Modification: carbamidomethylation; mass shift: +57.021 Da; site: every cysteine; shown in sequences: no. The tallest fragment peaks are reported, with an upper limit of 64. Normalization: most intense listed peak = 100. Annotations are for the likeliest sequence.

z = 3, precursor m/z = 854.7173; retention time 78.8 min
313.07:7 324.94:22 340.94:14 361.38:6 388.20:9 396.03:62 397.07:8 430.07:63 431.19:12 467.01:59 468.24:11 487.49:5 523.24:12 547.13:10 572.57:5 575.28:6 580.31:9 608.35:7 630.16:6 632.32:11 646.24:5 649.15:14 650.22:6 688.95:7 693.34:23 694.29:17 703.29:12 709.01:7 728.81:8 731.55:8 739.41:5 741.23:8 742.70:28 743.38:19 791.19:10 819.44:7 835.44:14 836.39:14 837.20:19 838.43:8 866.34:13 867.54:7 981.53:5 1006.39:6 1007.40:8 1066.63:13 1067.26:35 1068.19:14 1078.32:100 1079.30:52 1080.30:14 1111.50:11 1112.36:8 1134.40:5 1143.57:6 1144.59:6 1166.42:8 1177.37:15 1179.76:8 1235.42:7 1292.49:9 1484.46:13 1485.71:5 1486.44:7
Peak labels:
mz,ion
313.07,a4
340.94,b4
430.07,y4
431.19,y4 13C
608.35,b7
632.32,y6
693.34,b13^2
703.29,y7
709.01,y19^3
739.41,b8
741.23,y20^3
742.70,b14^2
791.19,b15^2
866.34,y8
867.54,y8 13C
1006.39,y18^2
1067.26,b20^2
1078.32,y10
1079.30,y10 13C
1111.50,y20^2
1166.42,y22-H2O^2
1177.37,y11
1179.76,b22^2
1292.49,y12
1484.46,b14
Call: [Gln->pyro-Glu]-QTGAPLGMQHEHDVPDYASDPEGK, 0.99
PTMs: cyclisation to pyroglutamate on the N-terminus
Molecular formula: C109H160N30O40S
Calculated mass: 2561.1129 Da
Precursor error: +6.7 ppm
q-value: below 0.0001
Protein: Deferrochelatase (efeB, Q8XAS4)
Position in protein: 299-322
Stretches of unproven order: Q1-A4, Q9-H12, S19-D20, P21-E22, G23-K24

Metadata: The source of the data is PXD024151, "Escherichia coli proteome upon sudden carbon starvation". The biological source of the sample is Escherichia coli. Recorded for this sample: material: cells. Digest: trypsin. Peptides were fragmented with CID and the spectra were recorded on LTQ Orbitrap Elite. Fragment m/z values are accurate only to about 0.5.